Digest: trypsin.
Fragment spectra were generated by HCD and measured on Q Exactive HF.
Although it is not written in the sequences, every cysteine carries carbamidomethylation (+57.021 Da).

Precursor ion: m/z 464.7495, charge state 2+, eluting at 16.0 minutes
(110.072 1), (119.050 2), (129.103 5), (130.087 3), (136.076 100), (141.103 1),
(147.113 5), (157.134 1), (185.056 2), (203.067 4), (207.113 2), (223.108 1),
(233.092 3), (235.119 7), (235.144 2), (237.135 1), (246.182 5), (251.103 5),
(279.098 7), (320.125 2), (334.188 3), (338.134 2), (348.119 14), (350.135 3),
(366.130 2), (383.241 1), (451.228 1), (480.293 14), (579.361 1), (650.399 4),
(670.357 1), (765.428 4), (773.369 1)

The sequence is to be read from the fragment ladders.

The precursor at m/z 464.7495, charge 2+, has a neutral mass of 927.484 Da.

y ladder from the C-terminus, baseline water + proton = 19.018:
y1 147.113: +128.095 = K
y2 246.182: +99.069 = V
y3 383.241: +137.059 = H
y4 480.293: +97.052 = P
y5 579.361: +99.068 = V
y6 650.399: +71.038 = A
y7 765.428: +115.029 = D
End of the y ladder to MH+: 163.06 = Y

From a start of one proton (1.007), the b ions read from the N-terminal end:
b2 279.098: +278.091 = possibly D + Y, or F + M, or M + M(+15.99) (order not shown)
b3 350.135: +71.037 = A

The matched peptide reads YDAVPHVK and has a calculated mass of 927.481 Da.

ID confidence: 99%
Annotated peaks: 136.076 imm Y | 480.293 y(4) | 235.119 int(PH) | 279.098 b(2) | 129.103 y(1)-H2O | 251.103 a(2) | 246.182 y(2) | 147.113 y(1) | 650.399 y(6) | 765.428 y(7) | 350.135 b(3) | 334.188 int(VPH) | 130.087 y(1)-NH3 | 383.241 y(3) | 110.072 imm H | 579.361 y(5) | 237.135 int(HV)